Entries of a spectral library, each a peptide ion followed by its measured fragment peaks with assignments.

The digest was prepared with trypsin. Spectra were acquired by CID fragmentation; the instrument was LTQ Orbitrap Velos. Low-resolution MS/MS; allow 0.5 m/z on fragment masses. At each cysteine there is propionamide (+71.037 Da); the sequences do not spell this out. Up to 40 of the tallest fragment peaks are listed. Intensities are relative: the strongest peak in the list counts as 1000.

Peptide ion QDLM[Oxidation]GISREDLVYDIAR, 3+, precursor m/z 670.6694
359.3;156 y3,
474.2;127,
475.3;97,
487.3;89 b4-NH3,
488.3;93,
514.9;73 b9-H2O(2+),
572.4;345 b10-H2O(2+),
582.1;73,
625.6;114 y10(2+),
629.1;243 b11-H2O(2+),
637.4;625 y5,
638.4;205 y5 isotope,
643.6;1000,
649.8;81,
652.4;182,
653.2;120,
654.3;78,
657.3;94 b6-NH3,
658.6;332,
659.5;145,
661.0;239,
662.2;127,
678.7;95,
689.5;85,
725.7;105 y12(2+),
736.4;229 y6,
737.5;90 y6 isotope,
754.1;333 y13(2+),
817.7;345 b14-H2O(2+),
827.7;177 y14(2+),
849.5;222 y7,
850.6;93 y7 isotope,
883.8;151,
884.6;142,
886.1;85,
900.4;74 b8-NH3,
909.6;98 b16-H2O(2+),
951.5;94,
1144.6;89,
1257.6;84 b11-NH3
Confidence in the match: 99%

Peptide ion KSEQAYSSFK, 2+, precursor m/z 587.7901
294.2;52 y2,
345.2;87 b3,
381.2;54 y3,
411.2;40,
430.4;54,
468.2;102 y4,
494.5;177,
527.2;40 b5-NH3,
529.9;362,
544.3;48 b5,
545.3;89,
561.5;63,
564.0;42,
569.6;189,
570.4;268,
573.0;45,
578.6;723 precursor-H2O(2+),
579.4;1000,
631.5;113 y5,
673.4;92,
702.4;149 y6,
703.3;45 y6 isotope,
707.3;58 b6,
794.4;40 b7,
813.4;48 y7-NH3,
830.4;185 y7,
831.4;74 y7 isotope,
859.5;77,
864.4;47 b8-NH3,
881.4;79 b8,
925.4;148,
959.5;211 y8,
960.4;93 y8 isotope,
1010.4;46 b9-H2O,
1011.5;43,
1028.5;220 b9,
1029.5;93 b9 isotope,
1046.5;678 y9,
1047.5;358 y9 isotope,
1056.6;43
Confidence in the match: 99%

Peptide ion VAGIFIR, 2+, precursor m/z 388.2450
143.0;91 a2,
171.1;208 b2,
175.1;31 y1,
228.1;35 b3,
233.1;22,
261.1;18,
288.3;33 y2,
302.5;21,
303.2;18,
313.2;132 a4,
331.3;17,
338.7;19,
341.2;172 b4,
342.5;23,
343.2;18,
353.2;29,
360.2;21,
370.2;54,
371.2;67,
372.1;21,
372.9;25,
379.1;87 precursor-H2O(2+),
380.1;55,
418.3;18,
435.3;423 y3,
459.7;33,
460.5;34,
488.4;23 b5,
508.0;29,
515.3;72,
525.2;33,
526.2;33,
548.3;50 y4,
549.4;44,
558.3;22,
601.4;20 b6,
604.5;28,
605.4;1000 y5,
606.4;19 y5 isotope,
676.4;138 y6
Confidence in the match: 99%

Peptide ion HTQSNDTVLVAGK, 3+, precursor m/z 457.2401
217.1;157,
240.1;144,
275.3;121 y3,
289.2;92,
311.2;251,
326.0;434,
342.2;88 b6(2+),
350.8;581,
371.4;346,
374.3;230 y4,
383.9;140 b7-H2O(2+),
391.4;162,
392.7;574 b7(2+),
403.3;122,
419.3;156,
424.5;105,
433.3;895,
439.4;430,
442.1;426 b8(2+),
442.8;97,
445.4;1000,
446.1;93,
447.6;334,
448.5;540,
449.3;92,
487.4;888 y5,
498.8;192 b9(2+),
540.4;359,
541.3;152,
548.3;154 b10(2+),
583.8;109 b11(2+),
586.4;360 y6,
668.4;346,
669.4;97,
687.5;102 y7,
700.4;204,
738.4;100,
767.5;134,
784.4;158 b7,
785.6;193
Confidence in the match: 99%

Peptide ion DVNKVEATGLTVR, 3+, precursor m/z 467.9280
187.1;160 a2,
203.0;114,
215.0;76 b2,
231.0;308,
344.2;63,
350.3;99 y7-H2O(2+),
375.2;262 y3,
392.0;149,
415.3;69,
420.4;102 b8-H2O(2+),
423.8;115 y8(2+),
429.2;266 b8(2+) or a4,
429.9;131,
435.5;126,
447.4;75,
448.9;314 b9-H2O(2+),
450.1;145,
450.9;64,
455.3;70,
456.1;632,
457.6;124 b9(2+) or b4,
458.4;215,
459.3;267,
488.3;203 y4,
505.5;115 b10-H2O(2+),
514.4;180 b10(2+),
527.2;72,
545.4;339 y5,
546.4;77 y5 isotope,
564.6;98,
580.1;92,
585.5;680,
587.5;360,
588.5;62,
592.4;432,
593.5;111,
594.5;467 y11(2+),
685.4;93 b6,
705.4;1000,
756.5;70 b7
Confidence in the match: 99%